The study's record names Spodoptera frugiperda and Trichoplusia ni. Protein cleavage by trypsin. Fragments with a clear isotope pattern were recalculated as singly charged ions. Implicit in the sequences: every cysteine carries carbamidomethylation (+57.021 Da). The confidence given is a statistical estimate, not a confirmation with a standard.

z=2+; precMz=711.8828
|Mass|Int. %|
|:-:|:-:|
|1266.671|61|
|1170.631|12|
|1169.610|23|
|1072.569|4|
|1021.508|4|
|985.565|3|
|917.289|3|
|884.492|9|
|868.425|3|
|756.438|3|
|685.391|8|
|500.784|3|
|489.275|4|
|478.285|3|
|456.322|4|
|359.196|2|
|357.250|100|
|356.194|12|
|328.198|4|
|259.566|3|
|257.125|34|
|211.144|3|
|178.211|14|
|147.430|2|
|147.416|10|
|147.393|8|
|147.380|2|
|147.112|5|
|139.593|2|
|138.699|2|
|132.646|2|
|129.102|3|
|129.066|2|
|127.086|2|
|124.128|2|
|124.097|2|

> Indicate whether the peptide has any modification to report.
Modified: yes (deamidation on Q14).

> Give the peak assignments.
- 129.102: a2
- 147.112: y1
- 489.275: y5
- 685.391: y7
- 756.438: y8
- 884.492: y10
- 1072.569: y12
- 1169.610: y13
- 1266.671: y14

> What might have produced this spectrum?
1. VGPPSTGAAPVGGQ(deam)VK (90%)

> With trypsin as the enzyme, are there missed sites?
Zero missed sites.